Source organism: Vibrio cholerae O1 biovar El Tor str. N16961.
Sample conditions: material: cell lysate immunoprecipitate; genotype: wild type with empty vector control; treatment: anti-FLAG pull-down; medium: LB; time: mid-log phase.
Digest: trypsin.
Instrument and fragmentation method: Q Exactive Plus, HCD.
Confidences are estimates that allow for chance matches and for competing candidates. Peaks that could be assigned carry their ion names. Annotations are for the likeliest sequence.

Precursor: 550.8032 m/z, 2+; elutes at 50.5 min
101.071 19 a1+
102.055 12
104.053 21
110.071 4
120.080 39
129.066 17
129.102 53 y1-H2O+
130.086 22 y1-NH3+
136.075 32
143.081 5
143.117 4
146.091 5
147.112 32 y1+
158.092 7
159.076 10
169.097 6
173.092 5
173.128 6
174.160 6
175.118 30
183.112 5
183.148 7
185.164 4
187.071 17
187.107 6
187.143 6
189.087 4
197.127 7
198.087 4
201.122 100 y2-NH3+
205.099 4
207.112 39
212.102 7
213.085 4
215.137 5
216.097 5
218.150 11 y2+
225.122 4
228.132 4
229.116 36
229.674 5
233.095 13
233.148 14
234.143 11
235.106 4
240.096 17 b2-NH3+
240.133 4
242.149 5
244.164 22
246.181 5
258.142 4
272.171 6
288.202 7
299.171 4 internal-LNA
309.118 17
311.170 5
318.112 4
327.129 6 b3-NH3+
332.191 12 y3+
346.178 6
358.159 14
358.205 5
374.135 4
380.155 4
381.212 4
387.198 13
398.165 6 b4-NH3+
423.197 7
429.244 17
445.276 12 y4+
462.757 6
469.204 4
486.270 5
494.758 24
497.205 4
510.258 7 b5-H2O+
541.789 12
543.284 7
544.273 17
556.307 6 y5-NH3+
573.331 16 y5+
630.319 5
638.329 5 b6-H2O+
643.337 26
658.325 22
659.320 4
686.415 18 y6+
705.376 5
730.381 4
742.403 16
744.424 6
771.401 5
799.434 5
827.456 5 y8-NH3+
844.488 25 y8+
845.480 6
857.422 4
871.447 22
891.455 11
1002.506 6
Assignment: QQSALQLNAK
Est. probability: 0.99
Could also be: none in contention
Elemental formula: C46H81N15O16
Calculated monoisotopic mass: 1099.5986 Da
Error: -6.1 ppm
Share of listed intensity explained: 32%
Organism: Vibrio cholerae